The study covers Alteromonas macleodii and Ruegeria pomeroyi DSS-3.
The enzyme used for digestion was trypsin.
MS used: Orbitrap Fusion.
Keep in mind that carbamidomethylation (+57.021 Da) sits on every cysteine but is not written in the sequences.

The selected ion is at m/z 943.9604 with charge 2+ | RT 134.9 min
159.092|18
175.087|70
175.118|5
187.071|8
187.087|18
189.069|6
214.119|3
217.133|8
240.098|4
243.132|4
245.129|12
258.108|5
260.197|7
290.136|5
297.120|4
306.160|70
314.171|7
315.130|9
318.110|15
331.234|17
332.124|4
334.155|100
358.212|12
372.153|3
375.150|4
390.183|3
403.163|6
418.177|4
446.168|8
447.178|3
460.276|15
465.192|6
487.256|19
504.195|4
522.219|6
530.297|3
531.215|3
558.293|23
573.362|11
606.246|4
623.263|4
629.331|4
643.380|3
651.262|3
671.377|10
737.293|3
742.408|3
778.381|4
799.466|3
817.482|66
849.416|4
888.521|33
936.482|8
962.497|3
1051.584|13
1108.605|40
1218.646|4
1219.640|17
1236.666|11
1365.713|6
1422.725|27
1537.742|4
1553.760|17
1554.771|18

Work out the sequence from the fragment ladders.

Precursor neutral mass is 1885.906 Da (m/z 943.9604, charge state 2+).

From the C-terminus, the y series, with water plus one proton (19.018) as its origin:
y2 260.197: +241.179 = tentatively K + L/I, order unknown
y3 331.234: +71.037 = A
y4 460.276: +129.042 = E
y5 573.362: +113.086 = L/I
y7 817.482: +244.120 = tentatively F + P, or L/I + M, order unknown
y8 888.521: +71.039 = A
y9 1051.584: +163.063 = Y
y10 1108.605: +57.021 = G
y11 1236.666: +128.061 = Q
y12 1365.713: +129.047 = E
y13 1422.725: +57.012 = G
y14 1553.760: +131.035 = M
Step from the final y ion to the whole peptide (MH+): 333.15 = tentatively F + W, order unknown

Here is the b series, read from the N-terminus and starting from a proton (1.007):
b2 334.155: +333.148 = tentatively F + W, order unknown
b3 465.192: +131.037 = M
b4 522.219: +57.027 = G
b5 651.262: +129.043 = E

Combined: [333.148 Da]MGEQGYA[244.120 Da]LEA[241.179 Da]. These steps give only the mass of each gap. Mass does not tell L from I, so L stands for either.

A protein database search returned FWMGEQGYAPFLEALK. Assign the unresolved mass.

FW accounts for the 333.148 gap (calc. 333.148).
PF accounts for the 244.120 gap (calc. 244.121).
LK accounts for the 241.179 gap (calc. 241.179).
The whole peptide comes to 1885.907 Da, against 1885.906 measured.

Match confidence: 99%
Peak annotations:
* 159.092 = imm. W
* 187.071 = GE internal
* 189.069 = MG internal
* 217.133 = PF-CO internal
* 240.098 = EQ-H2O internal
* 243.132 = LE internal
* 245.129 = PF internal
* 258.108 = EQ internal
* 260.197 = y2
* 297.120 = GEQ-H2O internal
* 306.160 = a2
* 314.171 = LEA internal
* 315.130 = GEQ internal
* 318.110 = MGE internal
* 331.234 = y3
* 334.155 = b2
* 358.212 = PFL internal
* 372.153 = GEQG internal
* 375.150 = WMG internal
* 446.168 = MGEQ internal
* 460.276 = y4
* 465.192 = b3
* 487.256 = PFLE internal
* 504.195 = WMGE internal
* 522.219 = b4
* 558.293 = PFLEA internal
* 573.362 = y5
* 623.263 = a5
* 651.262 = b5
* 671.377 = PFLEAL internal
* 799.466 = y7-H2O
* 817.482 = y7
* 888.521 = y8
* 1051.584 = y9
* 1108.605 = y10
* 1218.646 = y11-H2O
* 1219.640 = y11-NH3
* 1236.666 = y11
* 1365.713 = y12
* 1422.725 = y13
* 1553.760 = y14
* 1554.771 = y14 iso1